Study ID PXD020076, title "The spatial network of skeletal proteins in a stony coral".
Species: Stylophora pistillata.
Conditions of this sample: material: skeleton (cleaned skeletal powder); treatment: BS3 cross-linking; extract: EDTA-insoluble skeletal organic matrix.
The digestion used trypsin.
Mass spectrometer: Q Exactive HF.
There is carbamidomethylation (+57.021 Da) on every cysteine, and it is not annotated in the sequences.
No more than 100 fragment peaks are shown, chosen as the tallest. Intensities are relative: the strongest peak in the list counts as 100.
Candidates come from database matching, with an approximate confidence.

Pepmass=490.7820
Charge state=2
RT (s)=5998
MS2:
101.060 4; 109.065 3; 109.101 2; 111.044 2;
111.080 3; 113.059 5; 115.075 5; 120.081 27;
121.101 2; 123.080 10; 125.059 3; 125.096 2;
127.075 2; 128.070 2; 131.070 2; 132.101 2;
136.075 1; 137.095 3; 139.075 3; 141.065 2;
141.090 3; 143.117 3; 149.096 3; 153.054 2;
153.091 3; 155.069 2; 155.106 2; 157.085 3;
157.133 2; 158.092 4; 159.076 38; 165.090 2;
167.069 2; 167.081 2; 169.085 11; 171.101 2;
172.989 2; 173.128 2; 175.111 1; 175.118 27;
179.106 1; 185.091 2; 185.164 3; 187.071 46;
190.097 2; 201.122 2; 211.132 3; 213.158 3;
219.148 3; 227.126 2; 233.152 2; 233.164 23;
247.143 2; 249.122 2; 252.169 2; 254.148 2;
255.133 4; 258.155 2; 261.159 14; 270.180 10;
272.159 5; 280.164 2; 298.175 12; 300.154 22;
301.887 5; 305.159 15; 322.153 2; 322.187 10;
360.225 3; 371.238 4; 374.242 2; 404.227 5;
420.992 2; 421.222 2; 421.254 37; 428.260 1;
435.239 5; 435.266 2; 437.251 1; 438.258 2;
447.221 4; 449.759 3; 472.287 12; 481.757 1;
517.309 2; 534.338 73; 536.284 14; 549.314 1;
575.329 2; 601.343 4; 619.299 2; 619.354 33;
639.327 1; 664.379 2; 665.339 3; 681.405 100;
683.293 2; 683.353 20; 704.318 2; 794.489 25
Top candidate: N[Deamidated]ALFIVFR (confidence 99%)
Molecular formula: C48H73N11O11
Precursor mass error: +0.4 ppm
Matched intensity: 64%
Backbone bonds with an ion: 6 of 7
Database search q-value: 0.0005
Protein match: Signal peptide, CUB and EGF-like domain-containing protein 1 (Scube1, A0A2B4RTK8)
Position in protein: 122-129
Species: Stylophora pistillata
Measured neutral mass: 979.549 Da
Order not shown by the fragments: N1-A2
Identified fragments:
- y5, 681.405
- y4, 534.338
- b2, 187.071
- a2, 159.076
- y3, 421.254
- y1, 175.118
- Imm-F, 120.081
- y6, 794.489
- LF-28 internal, 233.164
- b3, 300.154
- y2-17, 305.159
- LF internal, 261.159
- y2, 322.187
- y3-17, 404.227
- a3, 272.159
- y1-17, 158.092
- b4, 447.221
- IV-28 internal, 185.164
- IV internal, 213.158
- VF-28 internal, 219.148
- FIV internal, 360.225
- y5-17, 664.379
- VF internal, 247.143
- LFI internal, 374.242
- y4-17, 517.309